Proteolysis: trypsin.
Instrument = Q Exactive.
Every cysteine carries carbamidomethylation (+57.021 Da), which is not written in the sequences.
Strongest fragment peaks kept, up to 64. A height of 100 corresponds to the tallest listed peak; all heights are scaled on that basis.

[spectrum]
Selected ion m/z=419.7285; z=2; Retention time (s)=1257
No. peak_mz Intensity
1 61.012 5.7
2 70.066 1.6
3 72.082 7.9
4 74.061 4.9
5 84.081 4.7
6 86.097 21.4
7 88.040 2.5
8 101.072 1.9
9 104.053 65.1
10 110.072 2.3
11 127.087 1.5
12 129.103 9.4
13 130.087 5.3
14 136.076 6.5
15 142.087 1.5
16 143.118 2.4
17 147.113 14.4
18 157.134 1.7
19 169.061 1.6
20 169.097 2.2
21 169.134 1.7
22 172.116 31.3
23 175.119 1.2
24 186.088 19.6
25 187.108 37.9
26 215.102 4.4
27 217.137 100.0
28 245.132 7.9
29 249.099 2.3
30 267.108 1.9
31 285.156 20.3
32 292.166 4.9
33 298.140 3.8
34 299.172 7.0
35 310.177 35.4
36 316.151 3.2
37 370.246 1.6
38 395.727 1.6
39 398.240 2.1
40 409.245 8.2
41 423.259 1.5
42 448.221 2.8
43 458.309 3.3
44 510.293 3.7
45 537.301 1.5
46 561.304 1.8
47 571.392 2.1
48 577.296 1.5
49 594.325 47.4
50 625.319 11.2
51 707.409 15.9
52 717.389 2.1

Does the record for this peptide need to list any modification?
No, none.

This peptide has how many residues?
7 amino acid residues.

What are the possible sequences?
1. MIGQVYK, probability 99%

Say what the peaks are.
72.082: immonium V | 84.081: immonium K-NH3 | 86.097: immonium L/I | 101.072: immonium Q | 104.053: immonium M | 129.103: y1-H2O | 130.087: y1-NH3 | 136.076: immonium Y | 147.113: y1 | 186.088: GQ internal | 217.137: a2 | 245.132: b2 | 285.156: GQV internal | 292.166: y2-H2O | 299.172: IGQ internal | 310.177: y2 | 398.240: IGQV internal | 409.245: y3 | 448.221: GQVY internal | 537.301: y4 | 577.296: y5-NH3 | 594.325: y5 | 707.409: y6

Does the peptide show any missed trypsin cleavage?
The peptide contains none.

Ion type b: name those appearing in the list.
b2.

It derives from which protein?
DUF4156 domain-containing protein (GPY51_18430, A0A6L9JPJ8), residues 106 to 112.

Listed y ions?
y1, y2, y3, y4, y5 and y6.